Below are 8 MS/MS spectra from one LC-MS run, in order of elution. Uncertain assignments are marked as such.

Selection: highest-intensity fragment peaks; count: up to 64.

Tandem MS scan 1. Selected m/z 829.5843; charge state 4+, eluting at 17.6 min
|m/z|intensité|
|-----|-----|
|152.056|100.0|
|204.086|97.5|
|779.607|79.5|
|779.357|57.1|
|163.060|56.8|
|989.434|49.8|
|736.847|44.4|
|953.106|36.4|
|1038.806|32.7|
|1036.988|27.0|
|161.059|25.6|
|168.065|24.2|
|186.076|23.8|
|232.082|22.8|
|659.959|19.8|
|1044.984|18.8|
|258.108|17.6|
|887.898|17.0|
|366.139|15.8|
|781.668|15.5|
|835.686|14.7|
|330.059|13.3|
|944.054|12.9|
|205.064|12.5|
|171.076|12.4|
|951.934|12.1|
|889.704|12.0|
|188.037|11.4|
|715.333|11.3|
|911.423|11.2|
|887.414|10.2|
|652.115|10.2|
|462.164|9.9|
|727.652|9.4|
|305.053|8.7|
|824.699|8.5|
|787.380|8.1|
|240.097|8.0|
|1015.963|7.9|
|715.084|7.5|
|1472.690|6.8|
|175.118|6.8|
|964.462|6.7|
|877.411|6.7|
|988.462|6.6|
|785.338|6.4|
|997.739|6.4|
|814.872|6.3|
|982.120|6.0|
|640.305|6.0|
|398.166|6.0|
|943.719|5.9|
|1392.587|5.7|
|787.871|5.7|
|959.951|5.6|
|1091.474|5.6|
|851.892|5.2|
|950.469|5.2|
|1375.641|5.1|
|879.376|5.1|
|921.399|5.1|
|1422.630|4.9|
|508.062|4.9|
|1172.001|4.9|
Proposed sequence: N[+1540.5285]HTHGAC[+57.0215]LVEC[+57.0215]PSHR [good, 90%]
Modified residues: an N-glycan of composition HexNAc2Hex7 on N1, carbamidomethylation on C7 and carbamidomethylation on C11 | Cleavages seen: 3 of 14 | Neutral mass: 3314.308 Da
Annotated peaks:
168.065,oxonium HexNAc-2H2O
175.118,y1
186.076,oxonium HexNAc-H2O
204.086,oxonium HexNAc
366.139,oxonium HexHexNAc
659.959,Y1 3+
727.652,Y2 3+
781.668,Y3 3+
785.338,y6
835.686,Y4 3+
887.898,Y0 2+
889.704,Y5 3+
989.434,Y1 2+
1172.001,Y3 2+
1422.630,y12

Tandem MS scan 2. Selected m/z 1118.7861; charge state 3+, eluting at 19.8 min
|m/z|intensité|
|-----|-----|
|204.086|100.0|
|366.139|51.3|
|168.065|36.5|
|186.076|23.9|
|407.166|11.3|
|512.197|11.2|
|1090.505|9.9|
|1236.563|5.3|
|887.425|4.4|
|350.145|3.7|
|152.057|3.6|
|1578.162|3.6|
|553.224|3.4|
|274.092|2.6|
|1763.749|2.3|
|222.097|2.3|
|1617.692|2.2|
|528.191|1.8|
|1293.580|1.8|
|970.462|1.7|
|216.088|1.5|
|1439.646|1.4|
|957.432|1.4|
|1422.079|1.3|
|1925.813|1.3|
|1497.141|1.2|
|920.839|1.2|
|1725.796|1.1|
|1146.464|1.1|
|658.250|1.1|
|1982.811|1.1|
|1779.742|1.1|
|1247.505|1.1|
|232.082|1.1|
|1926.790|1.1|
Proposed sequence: no peptide assigned
Neutral mass: 3353.336 Da

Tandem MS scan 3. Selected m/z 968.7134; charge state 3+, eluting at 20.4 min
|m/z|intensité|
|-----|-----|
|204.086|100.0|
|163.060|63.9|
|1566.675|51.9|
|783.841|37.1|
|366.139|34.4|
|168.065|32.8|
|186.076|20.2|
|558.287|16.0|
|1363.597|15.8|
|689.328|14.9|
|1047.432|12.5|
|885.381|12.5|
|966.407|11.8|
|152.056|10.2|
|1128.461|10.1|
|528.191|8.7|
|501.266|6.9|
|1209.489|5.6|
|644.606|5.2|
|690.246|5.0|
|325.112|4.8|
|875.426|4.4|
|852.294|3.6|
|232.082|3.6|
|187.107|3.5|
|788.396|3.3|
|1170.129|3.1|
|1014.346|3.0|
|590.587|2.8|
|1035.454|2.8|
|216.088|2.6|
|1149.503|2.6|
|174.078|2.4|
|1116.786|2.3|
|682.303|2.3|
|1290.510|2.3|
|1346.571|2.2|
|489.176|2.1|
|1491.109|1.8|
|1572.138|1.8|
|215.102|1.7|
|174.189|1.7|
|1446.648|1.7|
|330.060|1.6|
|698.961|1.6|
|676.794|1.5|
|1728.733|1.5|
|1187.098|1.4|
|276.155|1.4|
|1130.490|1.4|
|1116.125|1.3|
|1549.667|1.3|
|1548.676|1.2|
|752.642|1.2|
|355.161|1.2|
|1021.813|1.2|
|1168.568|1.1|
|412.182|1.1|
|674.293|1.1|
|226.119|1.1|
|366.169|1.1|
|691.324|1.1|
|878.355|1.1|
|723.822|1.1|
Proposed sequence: DVN[+1540.5285]C[+57.0215]SVMGPQEK [good, 90%]
Modified residues: an N-glycan of composition HexNAc2Hex7 on N3 and carbamidomethylation on C4 | Cleavages seen: 8 of 11 | Neutral mass: 2903.118 Da
Annotated peaks:
168.065,oxonium HexNAc-2H2O
186.076,oxonium HexNAc-H2O
187.107,a2
204.086,oxonium HexNAc
215.102,b2
226.119,int(PQ)
276.155,y2
355.161,int(PQE)
366.139,oxonium HexHexNAc
412.182,int(GPQE)
489.176,b4
501.266,y4
528.191,oxonium Hex2HexNAc
558.287,y5
590.587,Y2 3+
644.606,Y3 3+
682.303,Y0 2+
689.328,y6
752.642,Y5 3+
783.841,Y1 2+
788.396,y7
875.426,y8
885.381,Y2 2+
966.407,Y3 2+
1035.454,y9
1047.432,Y4 2+
1128.461,Y5 2+
1149.503,y10
1363.597,Y0
1566.675,Y1

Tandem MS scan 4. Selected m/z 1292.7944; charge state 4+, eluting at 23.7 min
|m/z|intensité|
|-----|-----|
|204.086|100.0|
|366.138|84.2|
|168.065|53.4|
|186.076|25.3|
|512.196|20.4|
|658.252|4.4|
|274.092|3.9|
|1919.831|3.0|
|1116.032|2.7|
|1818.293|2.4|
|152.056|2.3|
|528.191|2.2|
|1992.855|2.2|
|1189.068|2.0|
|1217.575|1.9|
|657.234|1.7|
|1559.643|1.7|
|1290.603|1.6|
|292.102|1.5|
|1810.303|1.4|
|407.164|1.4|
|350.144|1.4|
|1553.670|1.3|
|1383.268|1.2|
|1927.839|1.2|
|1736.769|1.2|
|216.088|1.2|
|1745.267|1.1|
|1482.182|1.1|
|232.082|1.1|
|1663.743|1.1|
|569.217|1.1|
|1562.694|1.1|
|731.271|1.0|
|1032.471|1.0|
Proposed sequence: no reliable match
Neutral mass: 5167.148 Da

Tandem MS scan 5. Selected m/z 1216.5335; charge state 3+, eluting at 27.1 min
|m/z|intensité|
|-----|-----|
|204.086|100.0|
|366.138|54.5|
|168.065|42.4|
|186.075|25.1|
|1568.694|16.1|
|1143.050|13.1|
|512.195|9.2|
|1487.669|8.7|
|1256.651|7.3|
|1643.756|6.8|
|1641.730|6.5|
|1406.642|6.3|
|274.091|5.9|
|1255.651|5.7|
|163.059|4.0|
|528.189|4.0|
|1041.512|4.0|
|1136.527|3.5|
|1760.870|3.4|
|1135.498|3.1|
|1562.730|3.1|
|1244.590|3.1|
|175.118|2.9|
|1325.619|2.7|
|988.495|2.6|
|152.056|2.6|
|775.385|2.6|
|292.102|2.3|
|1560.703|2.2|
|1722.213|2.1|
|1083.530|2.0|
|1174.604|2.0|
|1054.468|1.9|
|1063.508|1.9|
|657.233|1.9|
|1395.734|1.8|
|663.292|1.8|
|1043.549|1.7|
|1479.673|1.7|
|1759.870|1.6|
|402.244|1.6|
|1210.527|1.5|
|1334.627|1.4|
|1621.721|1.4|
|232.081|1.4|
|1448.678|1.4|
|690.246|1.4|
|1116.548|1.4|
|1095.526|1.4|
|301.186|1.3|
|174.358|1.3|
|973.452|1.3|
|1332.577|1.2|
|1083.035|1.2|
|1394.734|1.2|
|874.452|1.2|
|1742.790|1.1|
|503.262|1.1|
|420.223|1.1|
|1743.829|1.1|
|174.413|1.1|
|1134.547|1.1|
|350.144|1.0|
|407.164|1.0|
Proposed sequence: KYQTLNC[+57.0215]SVNVNC[+57.0215]VNIR carrying about 1566 Da of N-glycan of unsettled composition [good, 90%]
Neutral mass: 3646.579 Da
Annotated peaks:
168.065,oxonium HexNAc-2H2O
175.118,y1
186.075,oxonium HexNAc-H2O
204.086,oxonium HexNAc
366.138,oxonium HexHexNAc
402.244,y3
420.223,b3
503.262,b4-H2O
512.195,oxonium HexHexNAcFuc
528.189,oxonium Hex2HexNAc
775.385,y6
874.452,y7
988.495,y8
1041.512,Y0 2+
1143.050,Y1 2+
1174.604,y10
1244.590,Y2 2+
1325.619,Y3 2+
1334.627,y11
1406.642,Y4 2+
1448.678,y12
1487.669,Y5 2+

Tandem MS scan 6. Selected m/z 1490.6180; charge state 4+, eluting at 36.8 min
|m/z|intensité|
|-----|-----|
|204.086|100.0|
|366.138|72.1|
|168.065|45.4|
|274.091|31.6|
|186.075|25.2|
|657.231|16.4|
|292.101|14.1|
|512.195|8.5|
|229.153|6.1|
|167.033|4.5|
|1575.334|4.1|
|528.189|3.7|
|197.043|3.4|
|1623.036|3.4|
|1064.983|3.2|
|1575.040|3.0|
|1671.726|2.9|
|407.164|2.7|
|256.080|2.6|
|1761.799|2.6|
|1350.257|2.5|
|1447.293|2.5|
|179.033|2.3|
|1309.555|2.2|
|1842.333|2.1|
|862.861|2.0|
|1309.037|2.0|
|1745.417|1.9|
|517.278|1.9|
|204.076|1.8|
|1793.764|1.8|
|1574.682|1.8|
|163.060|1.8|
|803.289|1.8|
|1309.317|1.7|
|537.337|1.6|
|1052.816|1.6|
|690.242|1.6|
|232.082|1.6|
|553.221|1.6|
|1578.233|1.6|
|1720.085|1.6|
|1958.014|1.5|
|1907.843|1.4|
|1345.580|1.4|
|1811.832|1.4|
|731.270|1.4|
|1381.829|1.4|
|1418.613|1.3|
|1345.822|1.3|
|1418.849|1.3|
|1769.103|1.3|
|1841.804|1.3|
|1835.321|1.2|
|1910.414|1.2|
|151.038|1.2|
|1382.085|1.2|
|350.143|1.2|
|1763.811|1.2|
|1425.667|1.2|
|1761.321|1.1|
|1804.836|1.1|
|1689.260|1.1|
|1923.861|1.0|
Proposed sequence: none found
Neutral mass: 5958.443 Da

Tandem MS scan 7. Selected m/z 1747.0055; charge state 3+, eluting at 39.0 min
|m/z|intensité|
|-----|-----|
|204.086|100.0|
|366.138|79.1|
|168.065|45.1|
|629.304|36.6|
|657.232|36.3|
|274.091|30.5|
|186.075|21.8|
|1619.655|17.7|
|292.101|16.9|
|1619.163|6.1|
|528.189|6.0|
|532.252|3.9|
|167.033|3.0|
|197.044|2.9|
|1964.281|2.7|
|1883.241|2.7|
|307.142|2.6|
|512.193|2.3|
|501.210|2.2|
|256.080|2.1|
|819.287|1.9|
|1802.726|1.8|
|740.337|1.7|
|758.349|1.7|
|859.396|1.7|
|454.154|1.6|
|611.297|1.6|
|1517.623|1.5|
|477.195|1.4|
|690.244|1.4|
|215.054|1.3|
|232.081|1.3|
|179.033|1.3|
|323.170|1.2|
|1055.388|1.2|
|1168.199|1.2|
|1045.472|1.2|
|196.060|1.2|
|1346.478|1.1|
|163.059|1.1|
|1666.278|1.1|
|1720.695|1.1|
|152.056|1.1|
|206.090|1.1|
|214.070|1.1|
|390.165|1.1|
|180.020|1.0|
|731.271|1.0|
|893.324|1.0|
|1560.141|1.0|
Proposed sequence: SPYEMFGDEEVM[+15.9949]C[+57.0215]LNGNWTEPPQC[+57.0215]K plus an N-glycan near 2205 Da; its composition is open [good, 90%]
Neutral mass: 5237.995 Da
Annotated peaks:
168.065,oxonium HexNAc-2H2O
186.075,oxonium HexNAc-H2O
204.086,oxonium HexNAc
274.091,oxonium NeuAc-H2O
292.101,oxonium NeuAc
307.142,y2
323.170,int(PPQ)
366.138,oxonium HexHexNAc
390.165,int(PYE)
477.195,b4
528.189,oxonium Hex2HexNAc
532.252,y4
629.304,y5
657.232,oxonium HexHexNAcNeuAc
740.337,y6-H2O
758.349,y6
859.396,y7
1045.472,y8
1517.623,Y0 2+
1619.163,Y1 2+
1619.655,Y1 2+ iso1
1720.695,Y2 2+

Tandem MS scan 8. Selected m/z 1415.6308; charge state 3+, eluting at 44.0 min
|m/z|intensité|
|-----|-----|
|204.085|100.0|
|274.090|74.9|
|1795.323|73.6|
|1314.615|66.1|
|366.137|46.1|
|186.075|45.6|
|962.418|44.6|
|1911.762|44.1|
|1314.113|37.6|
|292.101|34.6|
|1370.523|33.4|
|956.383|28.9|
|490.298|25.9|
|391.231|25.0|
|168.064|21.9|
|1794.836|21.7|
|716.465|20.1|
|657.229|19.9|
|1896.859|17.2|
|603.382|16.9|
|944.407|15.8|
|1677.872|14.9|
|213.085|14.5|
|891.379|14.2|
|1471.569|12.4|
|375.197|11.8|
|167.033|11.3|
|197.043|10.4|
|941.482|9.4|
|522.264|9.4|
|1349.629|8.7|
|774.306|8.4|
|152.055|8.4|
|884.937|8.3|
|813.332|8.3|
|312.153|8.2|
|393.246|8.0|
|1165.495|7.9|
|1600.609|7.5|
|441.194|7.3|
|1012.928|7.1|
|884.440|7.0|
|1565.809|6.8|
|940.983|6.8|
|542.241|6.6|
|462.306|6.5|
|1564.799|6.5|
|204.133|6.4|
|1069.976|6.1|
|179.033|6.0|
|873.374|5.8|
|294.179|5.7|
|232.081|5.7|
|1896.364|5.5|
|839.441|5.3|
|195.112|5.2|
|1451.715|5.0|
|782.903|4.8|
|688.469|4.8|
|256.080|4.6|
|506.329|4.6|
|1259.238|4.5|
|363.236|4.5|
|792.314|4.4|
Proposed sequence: no confident match
Neutral mass: 4243.871 Da

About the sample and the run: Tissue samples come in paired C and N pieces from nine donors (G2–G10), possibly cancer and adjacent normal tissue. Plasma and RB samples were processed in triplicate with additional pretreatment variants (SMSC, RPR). Digestion protease: trypsin. Ions fragmented via HCD.